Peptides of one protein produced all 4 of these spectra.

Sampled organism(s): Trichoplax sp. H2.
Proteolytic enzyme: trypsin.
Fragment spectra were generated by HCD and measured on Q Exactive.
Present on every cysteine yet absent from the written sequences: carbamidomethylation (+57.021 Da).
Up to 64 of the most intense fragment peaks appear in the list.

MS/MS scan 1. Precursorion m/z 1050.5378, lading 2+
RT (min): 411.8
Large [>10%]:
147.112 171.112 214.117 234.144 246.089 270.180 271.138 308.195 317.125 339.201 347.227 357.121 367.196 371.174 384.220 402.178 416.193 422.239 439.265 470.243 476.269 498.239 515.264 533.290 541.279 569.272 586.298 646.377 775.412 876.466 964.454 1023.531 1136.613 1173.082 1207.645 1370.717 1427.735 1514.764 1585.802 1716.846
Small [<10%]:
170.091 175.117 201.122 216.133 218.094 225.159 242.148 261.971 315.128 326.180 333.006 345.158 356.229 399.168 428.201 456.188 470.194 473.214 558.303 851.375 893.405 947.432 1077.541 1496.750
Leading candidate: LGVNMASGYALFTEIGEISK
How sure: confident
Assigned peaks: {"147.112": "y1", "171.112": "b2", "201.122": "internal IS", "214.117": "internal VN", "216.133": "y2-H2O", "218.094": "internal NM-CO", "234.144": "y2", "246.089": "internal NM", "270.180": "b3", "271.138": "internal GVN", "317.125": "internal NMA", "345.158": "internal VNM", "347.227": "y3", "356.229": "a4", "367.196": "b4-NH3", "384.220": "b4", "402.178": "internal GVNM", "416.193": "internal VNMA", "476.269": "y4", "498.239": "b5-NH3", "515.264": "b5", "533.290": "y5", "558.303": "a6", "569.272": "b6-NH3", "586.298": "b6", "646.377": "y6", "775.412": "y7", "876.466": "y8", "893.405": "b9", "947.432": "b10-NH3", "964.454": "b10", "1023.531": "y9", "1077.541": "b11", "1136.613": "y10", "1207.645": "y11", "1370.717": "y12", "1427.735": "y13", "1496.750": "y14-H2O", "1514.764": "y14", "1585.802": "y15", "1716.846": "y16"}

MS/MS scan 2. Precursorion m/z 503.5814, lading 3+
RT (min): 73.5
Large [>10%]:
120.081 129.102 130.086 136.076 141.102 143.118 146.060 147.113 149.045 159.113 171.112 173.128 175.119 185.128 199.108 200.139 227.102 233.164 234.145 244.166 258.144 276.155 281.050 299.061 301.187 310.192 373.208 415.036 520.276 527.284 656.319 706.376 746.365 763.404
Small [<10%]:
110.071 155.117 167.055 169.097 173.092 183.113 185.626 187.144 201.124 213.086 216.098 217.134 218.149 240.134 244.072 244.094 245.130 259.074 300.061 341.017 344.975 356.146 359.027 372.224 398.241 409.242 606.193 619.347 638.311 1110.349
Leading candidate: KATPEEM[Oxidation]SVFPEK
How sure: confident
Assigned peaks: {"120.081": "imm(F)", "129.102": "y1-H2O", "130.086": "y1-NH3", "147.113": "y1", "171.112": "internal TP-CO", "173.092": "internal AT", "183.113": "b2-NH3", "199.108": "internal TP", "200.139": "b2", "217.134": "internal FP-CO", "227.102": "internal PE", "245.130": "internal FP", "258.144": "y2-H2O", "276.155": "y2", "301.187": "b3", "356.146": "internal PEE", "373.208": "y3", "398.241": "b4", "520.276": "y4", "527.284": "b5", "619.347": "y5", "638.311": "b6-H2O", "656.319": "b6", "706.376": "y6"}

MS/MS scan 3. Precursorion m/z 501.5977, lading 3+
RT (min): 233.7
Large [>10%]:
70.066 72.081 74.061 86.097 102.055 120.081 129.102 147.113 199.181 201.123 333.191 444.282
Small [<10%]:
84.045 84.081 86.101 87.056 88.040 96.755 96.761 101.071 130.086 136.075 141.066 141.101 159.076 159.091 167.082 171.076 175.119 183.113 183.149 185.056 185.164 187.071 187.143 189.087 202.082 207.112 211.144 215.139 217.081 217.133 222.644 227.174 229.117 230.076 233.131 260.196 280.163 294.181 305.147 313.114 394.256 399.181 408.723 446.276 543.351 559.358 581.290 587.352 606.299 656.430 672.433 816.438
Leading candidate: ILDDCTEIVPSLK
How sure: confident
Assigned peaks: {"70.066": "imm(P)", "72.081": "imm(V)", "74.061": "y1++", "84.045": "imm(E-H2O)", "84.081": "imm(K-NH3)", "86.097": "imm(L/I)", "88.040": "imm(D)", "102.055": "imm(E)", "129.102": "y1-H2O", "130.086": "y1-NH3", "147.113": "y1", "183.113": "internal SL-H2O", "199.181": "a2", "201.123": "internal SL", "222.644": "y4++", "227.174": "b2", "229.117": "internal LD", "260.196": "y2", "444.282": "y4", "543.351": "y5", "581.290": "y10++", "656.430": "y6"}

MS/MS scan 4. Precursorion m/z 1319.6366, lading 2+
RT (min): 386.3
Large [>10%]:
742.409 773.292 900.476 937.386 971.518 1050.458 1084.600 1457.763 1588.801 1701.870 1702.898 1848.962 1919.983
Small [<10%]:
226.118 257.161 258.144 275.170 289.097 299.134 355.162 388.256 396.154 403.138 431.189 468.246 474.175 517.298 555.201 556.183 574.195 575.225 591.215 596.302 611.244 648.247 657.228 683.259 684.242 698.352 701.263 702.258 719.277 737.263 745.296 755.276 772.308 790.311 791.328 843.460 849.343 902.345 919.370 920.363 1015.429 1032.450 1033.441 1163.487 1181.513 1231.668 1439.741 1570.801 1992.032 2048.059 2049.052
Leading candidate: AGSTNCGAAFIMPEFLAGTPQELQK
How sure: confident
Assigned peaks: {"226.118": "internal PQ", "257.161": "y2-H2O", "258.144": "y2-NH3", "275.170": "y2", "289.097": "internal CGA", "299.134": "b4-H2O", "355.162": "internal PQE", "388.256": "y3", "403.138": "internal NCGA", "431.189": "b5", "468.246": "internal PQEL", "517.298": "y4", "574.195": "b6-NH3", "591.215": "b6", "596.302": "internal PQELQ", "648.247": "b7", "701.263": "b8-H2O", "702.258": "b8-NH3", "719.277": "b8", "742.409": "y6", "772.308": "b9-H2O", "773.292": "b9-NH3", "790.311": "b9", "843.460": "y7", "900.476": "y8", "919.370": "b10-H2O", "920.363": "b10-NH3", "937.386": "b10", "971.518": "y9", "1032.450": "b11-H2O", "1033.441": "b11-NH3", "1050.458": "b11", "1084.600": "y10", "1163.487": "b12-H2O", "1181.513": "b12", "1231.668": "y11", "1439.741": "y13-H2O", "1457.763": "y13", "1570.801": "y14-H2O", "1588.801": "y14", "1701.870": "y15", "1848.962": "y16", "1919.983": "y17", "2048.059": "y19"}

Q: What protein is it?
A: FAD dependent oxidoreductase domain-containing protein (TRIADDRAFT_64116, B3S2T6, Trichoplax adhaerens).

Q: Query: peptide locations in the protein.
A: AGSTNCGAAFIMPEFLAGTPQELQK (66-90), LGVNMASGYALFTEIGEISK (112-131), KATPEEMSVFPEK (145-157), ILDDCTEIVPSLK (285-297).

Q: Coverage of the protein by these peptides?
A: 19% (71 of 370 residues).